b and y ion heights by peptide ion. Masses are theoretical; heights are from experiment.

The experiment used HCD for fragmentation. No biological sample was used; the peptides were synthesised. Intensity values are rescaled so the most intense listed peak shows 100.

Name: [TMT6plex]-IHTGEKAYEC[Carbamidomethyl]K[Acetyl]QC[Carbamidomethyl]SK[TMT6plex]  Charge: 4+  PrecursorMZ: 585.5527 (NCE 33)
1. 858.93:10 b12²⁺
2. 794.90:23 b11²⁺
3. 751.40:30 y4
4. 709.85:28 b10²⁺
5. 629.84:31 b9²⁺
6. 626.30:2 b13³⁺
7. 623.34:100 y3
8. 572.96:7 b12³⁺
9. 565.31:26 b8²⁺
10. 530.27:3 b11³⁺
11. 483.78:15 b7²⁺
12. 463.31:82 y2
13. 461.25:3 y5²⁺
14. 448.26:6 b6²⁺
15. 377.21:2 b8³⁺
16. 376.28:39 y1
17. 376.20:2 y4²⁺
18. 312.17:10 y3²⁺

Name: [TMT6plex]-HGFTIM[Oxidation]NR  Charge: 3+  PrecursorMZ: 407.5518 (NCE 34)
1. 797.40:1 y6
2. 672.37:18 b4
3. 650.33:21 y5
4. 571.32:35 b3
5. 549.28:28 y4
6. 436.20:62 y3
7. 424.25:100 b2
8. 393.23:2 b5²⁺
9. 367.23:35 b1
10. 336.69:16 b4²⁺
11. 325.67:2 y5²⁺
12. 289.16:20 y2
13. 286.16:18 b3²⁺
14. 275.14:8 y4²⁺
15. 212.63:28 b2²⁺
16. 184.12:62 b1²⁺
17. 175.12:19 y1

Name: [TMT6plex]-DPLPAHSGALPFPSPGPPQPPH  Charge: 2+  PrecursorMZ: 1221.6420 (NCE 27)
1. 1887.95:5 y19
2. 1770.94:6 b16
3. 1616.86:13 b14
4. 1582.80:7 y16
5. 1495.77:4 y15
6. 1438.75:3 y14
7. 1432.78:24 b12
8. 1367.71:8 y13
9. 1254.63:54 y12
10. 1188.66:57 b10
11. 1157.57:3 y11
12. 1144.11:5 b21²⁺
13. 1095.58:6 b20²⁺
14. 1075.57:11 b9
15. 1049.55:92 y21²⁺
16. 1047.05:41 b19²⁺
17. 1010.51:38 y10
18. 1004.54:3 b8
19. 947.51:7 b7
20. 944.48:19 y19²⁺
21. 934.50:3 b17²⁺
22. 885.97:5 b16²⁺
23. 860.48:20 b6
24. 826.42:57 y8
25. 729.37:5 y7
26. 723.42:10 b5
27. 716.89:4 b12²⁺
28. 672.35:34 y6
29. 575.29:5 y5
30. 555.33:39 b3
31. 350.18:100 y3
32. 345.20:45 b1
33. 253.13:6 y2
34. 156.08:14 y1

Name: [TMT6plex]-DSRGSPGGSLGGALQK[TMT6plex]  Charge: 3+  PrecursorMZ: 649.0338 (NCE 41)
1. 1569.82:2 b15
2. 1441.76:3 b14
3. 1357.76:2 y13
4. 1328.68:8 b13
5. 1257.64:8 b12
6. 1213.71:5 y11
7. 1200.62:5 b11
8. 1059.64:3 y9
9. 1030.51:13 b9
10. 943.48:6 b8
11. 886.46:9 b7
12. 829.44:2 b6
13. 802.50:60 y6
14. 800.95:35 y15²⁺
15. 785.41:8 b15²⁺
16. 757.44:1 y14²⁺
17. 745.48:24 y5
18. 732.38:7 b5
19. 721.38:13 b14²⁺
20. 688.46:14 y4
21. 664.84:51 b13²⁺
22. 645.35:6 b4
23. 629.32:88 b12²⁺
24. 617.42:48 y3
25. 600.81:37 b11²⁺
26. 588.33:9 b3
27. 572.30:17 b10²⁺
28. 515.76:42 b9²⁺
29. 504.33:99 y2
30. 472.24:13 b8²⁺
31. 443.73:7 b7²⁺
32. 432.23:7 b2
33. 415.22:1 b6²⁺
34. 376.28:100 y1
35. 366.70:9 b5²⁺
36. 345.20:40 b1
37. 323.18:7 b4²⁺
38. 309.21:3 y3²⁺
39. 294.67:12 b3²⁺
40. 252.67:3 y2²⁺

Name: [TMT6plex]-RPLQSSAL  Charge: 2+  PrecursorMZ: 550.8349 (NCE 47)
1. 898.53:8 b6
2. 811.50:6 b5
3. 724.47:11 b4
4. 715.40:11 y7
5. 596.41:40 b3
6. 505.26:2 y5
7. 483.32:9 b2
8. 449.77:35 b6²⁺
9. 406.25:43 b5²⁺
10. 386.27:61 b1
11. 362.74:53 b4²⁺
12. 203.14:52 y2
13. 132.10:100 y1